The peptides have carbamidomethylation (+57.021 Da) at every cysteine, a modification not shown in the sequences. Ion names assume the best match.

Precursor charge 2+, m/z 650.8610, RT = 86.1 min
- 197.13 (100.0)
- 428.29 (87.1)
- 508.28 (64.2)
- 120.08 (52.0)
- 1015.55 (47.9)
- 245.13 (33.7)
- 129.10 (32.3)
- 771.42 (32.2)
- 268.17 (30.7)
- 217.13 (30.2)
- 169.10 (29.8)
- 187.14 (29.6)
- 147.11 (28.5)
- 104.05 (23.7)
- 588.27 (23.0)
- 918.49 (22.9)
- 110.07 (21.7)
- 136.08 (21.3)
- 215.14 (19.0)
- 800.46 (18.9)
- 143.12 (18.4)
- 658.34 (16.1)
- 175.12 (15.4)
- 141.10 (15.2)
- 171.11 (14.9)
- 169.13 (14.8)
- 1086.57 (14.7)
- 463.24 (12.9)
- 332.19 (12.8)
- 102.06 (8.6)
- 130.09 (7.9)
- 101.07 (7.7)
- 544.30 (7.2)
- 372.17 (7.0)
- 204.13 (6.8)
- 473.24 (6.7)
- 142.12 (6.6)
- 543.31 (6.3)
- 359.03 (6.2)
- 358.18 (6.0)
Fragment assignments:
  120.08 immonium F
  129.10 y1-18
  130.09 y1-17
  141.10 internal AP-28
  147.11 y1
  169.10 internal AP
  187.14 a2
  197.13 b2-18
  215.14 b2
  217.13 internal PF-28
  245.13 internal PF
  268.17 b3-18
  428.29 y4
  473.24 internal PFLD
  508.28 y9^2
  543.31 y5
  588.27 internal PFLDD
  658.34 y6
  771.42 y7
  918.49 y8
  1015.55 y9
  1086.57 y10
ID: LTAPFLDDPALK
Probability correct: 99%
Modifications: none
Calculated monoisotopic mass: 1299.7075 Da
Mass error: -0.0 ppm
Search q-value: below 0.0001
From protein: Polynucleotide adenylyltransferase region (Pden_2575, A1B568)
Taxon: Paracoccus denitrificans
Observed mass: 1299.707 Da

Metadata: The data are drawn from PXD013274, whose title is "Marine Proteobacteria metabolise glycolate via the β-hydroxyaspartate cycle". The sample analysed here came from Paracoccus denitrificans PD1222. The protein sample was treated with trypsin for digestion. The peptides were measured on Q Exactive.